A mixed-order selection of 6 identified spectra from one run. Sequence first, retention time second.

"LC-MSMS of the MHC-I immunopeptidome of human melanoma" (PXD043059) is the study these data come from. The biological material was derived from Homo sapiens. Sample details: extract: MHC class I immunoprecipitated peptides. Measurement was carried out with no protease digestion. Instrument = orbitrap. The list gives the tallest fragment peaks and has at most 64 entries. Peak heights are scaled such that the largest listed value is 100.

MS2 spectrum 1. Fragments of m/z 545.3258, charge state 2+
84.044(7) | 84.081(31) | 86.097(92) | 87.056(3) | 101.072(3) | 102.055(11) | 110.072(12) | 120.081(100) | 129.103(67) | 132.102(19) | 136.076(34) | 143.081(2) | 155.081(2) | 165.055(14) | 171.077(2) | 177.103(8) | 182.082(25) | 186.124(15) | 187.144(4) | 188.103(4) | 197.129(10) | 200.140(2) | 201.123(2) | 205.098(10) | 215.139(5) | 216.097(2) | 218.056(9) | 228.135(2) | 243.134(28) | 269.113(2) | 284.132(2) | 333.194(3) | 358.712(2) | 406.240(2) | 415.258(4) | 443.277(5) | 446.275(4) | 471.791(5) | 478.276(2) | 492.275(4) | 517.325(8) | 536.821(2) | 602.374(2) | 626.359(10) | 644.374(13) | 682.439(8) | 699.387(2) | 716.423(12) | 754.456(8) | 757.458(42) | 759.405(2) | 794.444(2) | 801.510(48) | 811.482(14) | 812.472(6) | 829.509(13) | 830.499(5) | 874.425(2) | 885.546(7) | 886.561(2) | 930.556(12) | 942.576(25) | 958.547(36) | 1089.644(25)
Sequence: FGKLRNIEL
Confidence in the match: firm, 99%
Peak annotations:
84.044: imm(E-H2O)
84.081: imm(K-NH3)
86.097: imm(L/I)
87.056: imm(N)
102.055: imm(E)
120.081: imm(F)
132.102: y1
177.103: a2
186.124: int. GK
200.140: int. NI-CO
205.098: b2
228.135: int. NI
243.134: y2-H2O
333.194: b3
358.712: b6++
415.258: b7++
443.277: y7++
446.275: b4
471.791: y8++
536.821: precursor-NH3++
602.374: b5
626.359: y5-H2O
644.374: y5
699.387: b6-NH3
716.423: b6
757.458: y6
801.510: a7
811.482: b7-H2O
812.472: b7-NH3
829.509: b7
885.546: y7
930.556: a8
942.576: y8
958.547: b8
1089.644: precursor
Eluted at 59.7 min

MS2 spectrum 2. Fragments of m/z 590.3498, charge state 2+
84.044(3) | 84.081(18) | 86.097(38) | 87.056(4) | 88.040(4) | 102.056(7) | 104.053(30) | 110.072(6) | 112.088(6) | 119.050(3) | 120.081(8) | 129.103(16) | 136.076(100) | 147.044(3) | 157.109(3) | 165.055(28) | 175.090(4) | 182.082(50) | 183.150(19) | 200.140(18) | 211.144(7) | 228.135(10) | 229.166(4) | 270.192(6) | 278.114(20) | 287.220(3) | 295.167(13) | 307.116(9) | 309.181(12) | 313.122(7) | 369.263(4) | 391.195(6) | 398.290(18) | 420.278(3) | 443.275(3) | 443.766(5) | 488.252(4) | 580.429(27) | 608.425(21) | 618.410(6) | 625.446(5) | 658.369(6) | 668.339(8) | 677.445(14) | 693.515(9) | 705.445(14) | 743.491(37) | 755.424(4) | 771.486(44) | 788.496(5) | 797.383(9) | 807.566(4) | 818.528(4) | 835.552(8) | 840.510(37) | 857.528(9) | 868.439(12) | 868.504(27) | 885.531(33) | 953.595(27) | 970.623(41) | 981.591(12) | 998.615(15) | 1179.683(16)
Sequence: RIKPIYNLY
Confidence in the match: firm, 99%
Peak annotations:
84.081: imm(K-NH3)
86.097: imm(L/I)
87.056: imm(N)
112.088: imm(R-NH3)
136.076: imm(Y)
182.082: y1
183.150: int. PI-CO
200.140: int. NL-CO
211.144: int. PI
228.135: int. NL
270.192: b2
278.114: int. YN
295.167: y2
391.195: y3-H2O
398.290: b3
443.275: b7++
488.252: int. PIYN
580.429: a5
608.425: b5
668.339: y5-NH3
743.491: a6
771.486: b6
868.504: b7-NH3
885.531: b7
970.623: a8
981.591: b8-NH3
998.615: b8
1179.683: precursor
Eluted at 57.5 min

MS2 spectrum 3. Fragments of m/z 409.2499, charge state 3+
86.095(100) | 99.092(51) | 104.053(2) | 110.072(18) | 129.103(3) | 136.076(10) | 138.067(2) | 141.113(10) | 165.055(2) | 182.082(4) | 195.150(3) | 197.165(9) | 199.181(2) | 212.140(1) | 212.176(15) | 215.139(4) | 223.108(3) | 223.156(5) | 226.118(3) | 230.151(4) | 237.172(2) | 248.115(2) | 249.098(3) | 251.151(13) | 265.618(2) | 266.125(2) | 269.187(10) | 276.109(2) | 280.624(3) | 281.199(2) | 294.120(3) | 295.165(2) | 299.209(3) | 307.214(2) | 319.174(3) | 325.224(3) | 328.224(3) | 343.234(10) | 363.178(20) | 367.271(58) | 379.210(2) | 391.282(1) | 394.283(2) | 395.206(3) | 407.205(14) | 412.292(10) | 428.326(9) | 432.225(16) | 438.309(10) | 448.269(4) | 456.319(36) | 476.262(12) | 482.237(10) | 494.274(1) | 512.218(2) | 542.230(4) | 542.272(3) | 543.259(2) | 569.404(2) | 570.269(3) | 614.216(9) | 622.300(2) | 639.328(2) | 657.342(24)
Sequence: KTIILPQHLY
Confidence in the match: firm, 99%
Peak annotations:
86.095: imm(L/I)
110.072: imm(H)
136.076: imm(Y)
182.082: y1
212.140: b2-H2O
215.139: int. TI
223.156: int. HL-CO
226.118: int. PQ
230.151: b2
251.151: int. HL
266.125: int. QH
295.165: y2
325.224: b3-H2O
328.224: int. TII
343.234: b3
363.178: int. PQH
379.210: int. QHL
428.326: a4
432.225: y3
438.309: b4-H2O
456.319: b4
476.262: int. LPQH
542.272: y4-H2O
543.259: y4-NH3
569.404: b5
657.342: y5
Eluted at 62.6 min

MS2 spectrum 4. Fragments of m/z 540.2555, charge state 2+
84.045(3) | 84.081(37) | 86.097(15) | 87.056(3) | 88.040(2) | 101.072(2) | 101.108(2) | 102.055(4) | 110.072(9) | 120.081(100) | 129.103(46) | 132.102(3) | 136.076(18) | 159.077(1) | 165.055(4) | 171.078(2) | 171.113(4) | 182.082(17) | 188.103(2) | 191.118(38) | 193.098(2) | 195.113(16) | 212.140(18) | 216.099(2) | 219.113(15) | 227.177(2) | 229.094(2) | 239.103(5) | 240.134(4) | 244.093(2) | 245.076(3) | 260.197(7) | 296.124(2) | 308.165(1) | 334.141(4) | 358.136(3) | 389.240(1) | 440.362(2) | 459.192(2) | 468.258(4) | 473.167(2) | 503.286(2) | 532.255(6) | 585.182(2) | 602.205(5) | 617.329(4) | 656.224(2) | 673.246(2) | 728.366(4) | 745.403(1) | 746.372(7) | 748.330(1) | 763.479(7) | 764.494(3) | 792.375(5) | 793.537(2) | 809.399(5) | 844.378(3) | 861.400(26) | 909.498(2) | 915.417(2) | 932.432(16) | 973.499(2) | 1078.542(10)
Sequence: FADENNEKL
Confidence in the match: firm, 99%
Peak annotations:
84.045: imm(E-H2O)
84.081: imm(K-NH3)
86.097: imm(L/I)
87.056: imm(N)
88.040: imm(D)
101.108: imm(K)
102.055: imm(E)
120.081: imm(F)
132.102: y1
191.118: a2
216.099: int. EN-CO
219.113: b2
229.094: int. NN
244.093: int. EN
245.076: int. DE
260.197: y2
334.141: b3
358.136: int. ENN
389.240: y3
473.167: int. DENN
503.286: y4
617.329: y5
728.366: y6-H2O
746.372: y6
844.378: y7-NH3
861.400: y7
915.417: y8-NH3
932.432: y8
Eluted at 39.2 min

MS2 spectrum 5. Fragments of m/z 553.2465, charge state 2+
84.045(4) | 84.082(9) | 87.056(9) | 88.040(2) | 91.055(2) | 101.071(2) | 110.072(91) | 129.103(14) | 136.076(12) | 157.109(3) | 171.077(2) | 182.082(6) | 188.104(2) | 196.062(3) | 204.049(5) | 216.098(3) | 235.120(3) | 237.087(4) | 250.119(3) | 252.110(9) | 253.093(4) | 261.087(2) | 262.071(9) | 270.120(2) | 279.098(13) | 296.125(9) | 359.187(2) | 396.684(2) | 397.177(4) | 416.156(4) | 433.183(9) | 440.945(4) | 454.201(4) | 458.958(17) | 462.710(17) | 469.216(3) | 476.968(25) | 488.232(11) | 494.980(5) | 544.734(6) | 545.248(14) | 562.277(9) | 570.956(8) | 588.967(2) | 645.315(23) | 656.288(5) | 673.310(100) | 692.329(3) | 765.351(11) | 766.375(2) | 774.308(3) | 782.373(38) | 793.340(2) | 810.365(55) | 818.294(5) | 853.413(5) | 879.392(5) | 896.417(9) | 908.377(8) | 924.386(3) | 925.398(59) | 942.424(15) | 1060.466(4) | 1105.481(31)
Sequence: RAMEGQHNY
Confidence in the match: firm, 99%
Peak annotations:
84.045: imm(E-H2O)
87.056: imm(N)
101.071: imm(Q)
110.072: imm(H)
136.076: imm(Y)
182.082: y1
252.110: int. HN
279.098: y2-NH3
296.125: y2
359.187: b3
396.684: b7-H2O++
397.177: b7-NH3++
416.156: y3-NH3
433.183: y3
454.201: b8-NH3++
462.710: b8++
488.232: b4
544.734: precursor-NH3++
545.248: b5
645.315: a6
656.288: b6-NH3
673.310: b6
782.373: a7
793.340: b7-NH3
810.365: b7
1105.481: precursor
Eluted at 21.6 min

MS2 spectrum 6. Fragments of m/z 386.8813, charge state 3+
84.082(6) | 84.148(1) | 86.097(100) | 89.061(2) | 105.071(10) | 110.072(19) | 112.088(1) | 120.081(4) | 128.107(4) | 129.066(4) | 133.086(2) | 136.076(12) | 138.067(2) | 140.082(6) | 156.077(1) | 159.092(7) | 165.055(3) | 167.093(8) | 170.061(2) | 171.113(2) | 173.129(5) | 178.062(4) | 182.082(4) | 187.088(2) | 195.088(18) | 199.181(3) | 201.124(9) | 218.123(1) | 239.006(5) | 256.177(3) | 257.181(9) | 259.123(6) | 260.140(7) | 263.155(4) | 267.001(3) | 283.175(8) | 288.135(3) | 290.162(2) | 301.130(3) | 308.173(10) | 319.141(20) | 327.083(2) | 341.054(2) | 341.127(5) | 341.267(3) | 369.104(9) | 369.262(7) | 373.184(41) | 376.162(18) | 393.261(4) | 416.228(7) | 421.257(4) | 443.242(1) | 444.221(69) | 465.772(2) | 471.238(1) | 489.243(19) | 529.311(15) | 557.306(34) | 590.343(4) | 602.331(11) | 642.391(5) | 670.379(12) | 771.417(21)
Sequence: RTDAILLGHY
Confidence in the match: firm, 99%
Peak annotations:
86.097: imm(L/I)
110.072: imm(H)
112.088: imm(R-NH3)
136.076: imm(Y)
167.093: int. GH-CO
171.113: int. LG
182.082: y1
195.088: int. GH
301.130: y2-H2O
308.173: int. LGH
319.141: y2
373.184: b3
376.162: y3
416.228: a4
421.257: int. LLGH
444.221: b4
471.238: y4-H2O
489.243: y4
529.311: a5
557.306: b5
602.331: y5
Eluted at 55.6 min